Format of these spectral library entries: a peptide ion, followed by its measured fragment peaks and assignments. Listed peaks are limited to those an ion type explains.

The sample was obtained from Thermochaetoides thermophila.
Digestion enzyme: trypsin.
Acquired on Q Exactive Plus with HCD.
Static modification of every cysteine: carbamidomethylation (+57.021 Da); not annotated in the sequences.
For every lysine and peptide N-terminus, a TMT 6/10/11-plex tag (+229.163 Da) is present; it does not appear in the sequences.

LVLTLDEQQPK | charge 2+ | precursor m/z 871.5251
230.1695/90 = cleaved tag
315.2592/17 = a1
343.2528/43 = b1
376.2750/35 = y1
442.3213/46 = b2
473.3273/100 = y2
555.4047/31 = b3
656.4537/13 = b4
769.5357/11 = b5
858.4789/30 = y5
862.5223/13 = precursor-H2O(2+)
863.0200/23 = precursor-H2O(2+) isotope
884.5668/35 = b6
973.5141/12 = y6
1141.6720/19 = b8
1187.6429/25 = y8
1269.7236/22 = b9
1300.7374/22 = y9
Conf.: 99%

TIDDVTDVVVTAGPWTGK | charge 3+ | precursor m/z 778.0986
159.0913/10 = Imm-W
230.1696/20 = cleaved tag
256.1436/8 = int(PW-CO)
284.1387/7 = int(PW)
376.2744/24 = y1
409.2403/9 = y5(2+)
433.2957/33 = y2
534.3438/36 = y3
559.3264/10 = b3
674.3546/29 = b4
720.4219/16 = y4
773.4222/23 = b5
817.4764/47 = y5
874.4967/67 = y6
945.5342/18 = y7
989.4968/100 = b7
1046.5829/18 = y8
1088.5649/55 = b8
1145.6477/11 = y9
1187.6349/27 = b9
1286.7056/7 = b10
Conf.: 99%